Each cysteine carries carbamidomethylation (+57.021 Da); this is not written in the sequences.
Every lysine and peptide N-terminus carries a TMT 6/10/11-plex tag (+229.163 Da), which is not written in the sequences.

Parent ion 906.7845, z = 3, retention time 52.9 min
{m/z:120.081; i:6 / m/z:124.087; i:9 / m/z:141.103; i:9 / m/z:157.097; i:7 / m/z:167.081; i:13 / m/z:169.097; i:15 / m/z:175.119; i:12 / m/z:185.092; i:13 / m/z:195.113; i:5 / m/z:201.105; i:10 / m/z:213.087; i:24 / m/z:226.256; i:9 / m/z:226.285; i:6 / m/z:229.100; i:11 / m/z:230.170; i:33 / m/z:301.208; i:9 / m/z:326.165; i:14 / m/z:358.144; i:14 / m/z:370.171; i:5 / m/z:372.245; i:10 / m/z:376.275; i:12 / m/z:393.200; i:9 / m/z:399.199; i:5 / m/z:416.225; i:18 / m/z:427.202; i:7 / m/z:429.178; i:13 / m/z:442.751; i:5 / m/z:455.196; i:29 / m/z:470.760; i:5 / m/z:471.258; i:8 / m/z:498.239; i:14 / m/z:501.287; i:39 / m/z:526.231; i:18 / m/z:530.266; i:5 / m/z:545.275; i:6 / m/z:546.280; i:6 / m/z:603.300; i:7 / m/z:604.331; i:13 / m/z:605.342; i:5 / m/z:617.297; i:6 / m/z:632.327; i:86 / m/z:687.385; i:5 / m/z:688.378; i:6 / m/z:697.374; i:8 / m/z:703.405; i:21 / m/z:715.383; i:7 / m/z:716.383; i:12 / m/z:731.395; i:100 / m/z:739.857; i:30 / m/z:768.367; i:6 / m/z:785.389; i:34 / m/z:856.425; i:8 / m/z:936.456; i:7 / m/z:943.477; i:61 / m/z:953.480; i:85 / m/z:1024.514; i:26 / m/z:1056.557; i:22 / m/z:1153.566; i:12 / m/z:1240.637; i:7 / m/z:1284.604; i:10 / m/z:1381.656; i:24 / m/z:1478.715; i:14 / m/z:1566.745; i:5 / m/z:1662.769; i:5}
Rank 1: AAEMVPDLPSPPMEAPAPASNPSGR, secure, 99%
Modifications: only the fixed ones
Monoisotopic mass: 2717.3356 Da
Precursor error: -1.4 ppm
Cleavages seen: 19 of 24
Protein match: TOM1-like protein 2 (TOM1L2, Q6ZVM7)
Location: 470-494
Taxon: Homo sapiens
Observed mass: 2717.332 Da
Order not shown by the fragments: P6-D7, P9-S10, P18-A19, P22-G24
What each peak is:
  141.10 internal AP-28
  157.10 internal PS-28
  167.08 internal PS-18
  169.10 internal AP
  175.12 y1
  185.09 internal PS
  195.11 internal PP
  201.11 internal PM-28
  213.09 internal PD
  229.10 internal PM
  230.17 tag ion
  301.21 b1
  358.14 internal PME
  370.17 internal PASN
  372.25 b2
  393.20 y8^2+
  399.20 y4-17
  416.23 y4
  429.18 internal PMEA
  455.20 internal PPME
  501.29 b3
  526.23 internal PPMEA
  530.27 y5
  604.33 a4
  617.30 y6
  632.33 b4
  703.41 a5
  731.40 b5
  739.86 y15^2+
  768.37 y8-17
  785.39 y8
  856.43 y9
  936.46 y10-17
  943.48 b7
  953.48 y10
  1024.51 y11
  1056.56 b8
  1153.57 y12
  1240.64 b10
  1284.60 y13
  1381.66 y14
  1478.72 y15
  1662.77 y17

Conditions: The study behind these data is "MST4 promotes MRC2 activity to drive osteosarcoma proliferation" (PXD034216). The sample was prepared from Homo sapiens. Recorded for this sample: strain: SaOS-2; material: osteosarcoma cells; tmt mix: MST4 overexpression and empty vector control, three replicates each. Digest: trypsin. The fragmentation method was HCD, and the measurements were made on Orbitrap Fusion.